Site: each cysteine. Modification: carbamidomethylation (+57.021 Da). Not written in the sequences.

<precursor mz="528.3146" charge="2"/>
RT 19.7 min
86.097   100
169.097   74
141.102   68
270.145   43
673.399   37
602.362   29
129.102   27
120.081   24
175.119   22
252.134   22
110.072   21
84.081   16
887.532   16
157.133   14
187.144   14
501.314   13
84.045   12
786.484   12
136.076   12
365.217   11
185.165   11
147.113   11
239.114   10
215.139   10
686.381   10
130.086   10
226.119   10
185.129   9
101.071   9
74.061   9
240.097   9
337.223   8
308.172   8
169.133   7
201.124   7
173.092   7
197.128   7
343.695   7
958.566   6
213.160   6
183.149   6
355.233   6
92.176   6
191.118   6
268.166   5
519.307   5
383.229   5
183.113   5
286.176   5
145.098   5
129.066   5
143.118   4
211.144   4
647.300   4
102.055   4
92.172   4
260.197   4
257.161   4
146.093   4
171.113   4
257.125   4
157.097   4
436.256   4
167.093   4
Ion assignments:
175.119	y1 +R
501.314	y5
602.362	y6 +T
673.399	y7 +A
786.484	y8 +L
887.532	y9 +T
958.566	y10 +A
169.097	b2 +PA
270.145	b3 +T
383.229	b4 +L
257.161	y2-NH3
252.134	b3-H2O
365.217	b4-H2O
436.256	b5-H2O
141.102	a2
355.233	a4
519.307	prec-H2O²⁺
101.071	internal-GA-CO
129.066	internal-GA
143.118	internal-AV-CO
145.098	internal-AT-CO
157.133	internal-LA-CO
171.113	internal-AV
173.092	internal-AT
185.129	internal-LA
187.144	internal-TL-CO
197.128	internal-TL-H2O
215.139	internal-TL
268.166	internal-ATL-H2O
286.176	internal-ATL
74.061	imm. T
86.097	imm. L/I
First choice: PATLATGAVVR (near certain, 99%)
Elemental formula: C46H82N14O14; Calculated monoisotopic mass: 1054.6135 Da; Precursor mass error: +1.1 ppm; Cleavages seen: 7 of 10; Source protein: Elongation factor P (efp, B6EMS2); Position in protein: 153-163; Residues whose order the peaks leave open: G7-V10

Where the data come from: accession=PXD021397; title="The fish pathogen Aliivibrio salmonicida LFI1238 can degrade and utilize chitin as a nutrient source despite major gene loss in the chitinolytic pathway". Sample source (organism): Aliivibrio salmonicida LFI1238. Sample conditions: strain: LFI1238; medium: minimal medium with 1% beta-chitin as sole carbon source; time: mid-exponential phase. Proteins were proteolysed with trypsin. Tandem mass spectra were obtained on Q Exactive by means of HCD fragmentation.